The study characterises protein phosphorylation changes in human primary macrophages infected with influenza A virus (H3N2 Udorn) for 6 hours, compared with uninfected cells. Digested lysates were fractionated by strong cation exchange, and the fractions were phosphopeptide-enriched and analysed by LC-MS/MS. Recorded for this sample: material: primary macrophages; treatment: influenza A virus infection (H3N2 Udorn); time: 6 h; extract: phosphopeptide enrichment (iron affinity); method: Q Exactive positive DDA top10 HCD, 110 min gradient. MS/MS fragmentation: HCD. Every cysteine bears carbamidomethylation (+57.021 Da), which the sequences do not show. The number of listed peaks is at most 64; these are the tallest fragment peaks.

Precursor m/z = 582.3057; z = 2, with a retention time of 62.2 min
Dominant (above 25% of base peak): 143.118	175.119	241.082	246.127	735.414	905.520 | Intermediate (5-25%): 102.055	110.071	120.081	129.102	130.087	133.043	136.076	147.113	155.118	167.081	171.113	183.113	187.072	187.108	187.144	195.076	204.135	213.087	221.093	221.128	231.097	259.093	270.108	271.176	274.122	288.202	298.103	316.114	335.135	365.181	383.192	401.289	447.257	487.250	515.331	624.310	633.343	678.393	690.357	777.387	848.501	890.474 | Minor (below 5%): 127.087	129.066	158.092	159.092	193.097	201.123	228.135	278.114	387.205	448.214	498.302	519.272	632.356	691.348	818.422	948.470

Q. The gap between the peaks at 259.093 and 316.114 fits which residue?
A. For a gap of 57.021, the match is glycine (G), with residue mass 57.021.

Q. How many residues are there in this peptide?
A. Peptide length = 10 residues.

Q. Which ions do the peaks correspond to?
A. 175.12 (y1); 288.20 (y2); 401.29 (y3); 515.33 (y4); 678.39 (y5); 735.41 (y6); 848.50 (y7); 905.52 (y8); 259.09 (b2); 316.11 (b3); 158.09 (y1-NH3); 271.18 (y2-NH3); 498.30 (y4-NH3); 241.08 (b2-H2O); 298.10 (b3-H2O); 102.06 (a1); 231.10 (a2); 143.12 (int GI-CO); 171.11 (int GI); 187.07 (int EG); 193.10 (int GY-CO); 221.09 (int GY); 228.14 (int NI); 278.11 (int YN); 335.14 (int GYN); 136.08 (imm. Y)

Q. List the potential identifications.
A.
* EEGIGYNIIR (0.99)

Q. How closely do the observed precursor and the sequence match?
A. A theoretical m/z of 582.3064 puts the error at -1.2 ppm.

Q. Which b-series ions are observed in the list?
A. b2 and b3.